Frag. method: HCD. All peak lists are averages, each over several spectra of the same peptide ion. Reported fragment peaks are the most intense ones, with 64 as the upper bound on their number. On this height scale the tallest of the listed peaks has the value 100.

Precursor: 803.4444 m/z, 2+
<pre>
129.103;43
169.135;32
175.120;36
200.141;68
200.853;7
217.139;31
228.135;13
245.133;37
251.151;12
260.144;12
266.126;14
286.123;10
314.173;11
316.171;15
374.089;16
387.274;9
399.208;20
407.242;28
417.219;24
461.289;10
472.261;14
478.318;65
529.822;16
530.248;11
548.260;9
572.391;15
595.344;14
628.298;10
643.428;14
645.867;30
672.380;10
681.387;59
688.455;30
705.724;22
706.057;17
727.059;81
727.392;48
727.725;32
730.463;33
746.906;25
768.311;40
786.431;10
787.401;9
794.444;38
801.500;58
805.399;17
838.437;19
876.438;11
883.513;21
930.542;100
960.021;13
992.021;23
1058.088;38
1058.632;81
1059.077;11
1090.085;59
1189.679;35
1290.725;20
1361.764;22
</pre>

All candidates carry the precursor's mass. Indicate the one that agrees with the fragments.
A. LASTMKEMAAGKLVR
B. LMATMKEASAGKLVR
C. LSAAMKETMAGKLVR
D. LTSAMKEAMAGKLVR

The answer is B. b and y ions matched: 5 for A, 22 for B, 5 for C and 5 for D.

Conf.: secure
Peak identities: y9 = 930.542, y10 = 1058.632, y13(2+) = 681.387, y8 = 801.500, p-H2O(2+) = 794.444, b2 = 245.133, y1 = 175.120, y11 = 1189.679, y7 = 730.463, a2 = 217.139, y12(2+) = 645.867, y14(2+) = 746.906, b4 = 417.219, y13 = 1361.764, b4-H2O = 399.208, y12 = 1290.725, b7 = 805.399, y10(2+) = 529.822, y5 = 572.391, b3 = 316.171, y11(2+) = 595.344, y6 = 643.428, MK internal = 260.144, b5-H2O = 530.248, b8 = 876.438, y13-H2O(2+) = 672.380, b5 = 548.260, y3 = 387.274